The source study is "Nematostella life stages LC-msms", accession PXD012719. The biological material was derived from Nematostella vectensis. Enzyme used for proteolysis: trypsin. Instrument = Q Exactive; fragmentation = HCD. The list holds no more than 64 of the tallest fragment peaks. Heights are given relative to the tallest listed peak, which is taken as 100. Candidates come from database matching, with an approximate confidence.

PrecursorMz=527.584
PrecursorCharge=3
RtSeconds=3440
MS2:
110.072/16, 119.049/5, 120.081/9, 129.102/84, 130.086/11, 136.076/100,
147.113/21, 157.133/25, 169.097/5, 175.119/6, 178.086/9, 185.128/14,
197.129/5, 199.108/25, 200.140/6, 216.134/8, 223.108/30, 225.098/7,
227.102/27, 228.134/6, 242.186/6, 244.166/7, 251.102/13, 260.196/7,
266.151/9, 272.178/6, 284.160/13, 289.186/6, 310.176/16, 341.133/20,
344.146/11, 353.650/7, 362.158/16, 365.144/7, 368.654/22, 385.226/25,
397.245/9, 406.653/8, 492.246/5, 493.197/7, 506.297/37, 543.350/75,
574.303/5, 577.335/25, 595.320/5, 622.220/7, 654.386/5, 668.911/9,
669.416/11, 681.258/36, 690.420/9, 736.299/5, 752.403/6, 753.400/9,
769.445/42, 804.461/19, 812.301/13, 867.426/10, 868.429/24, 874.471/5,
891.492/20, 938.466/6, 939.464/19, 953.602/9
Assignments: y1 +K = 147.113, y2 +L = 260.196, y5 +PSV = 543.350, y5(2+) = 272.178, y7 +PE = 769.445, y7(2+) = 385.226, b2 +SH = 225.098, b3 +H = 362.158, b4 +M = 493.197, b6 +MG = 681.258, b6(2+) = 341.133, b7 +M = 812.301, b7(2+) = 406.653, y1-H2O = 129.102, y1-NH3 = 130.086, y2-H2O = 242.186, y6-H2O = 654.386, b3-H2O = 344.146, int. PSV-H2O = 266.151, int. PSV = 284.160, int. PSVL = 397.245, immonium H = 110.072
Best match: SHHMMGMPEPSVLK (confidence 99%)
Chemical formula: C67H109N19O19S3 | Cleavages seen: 8 of 13 | Neutral mass: 1579.730 Da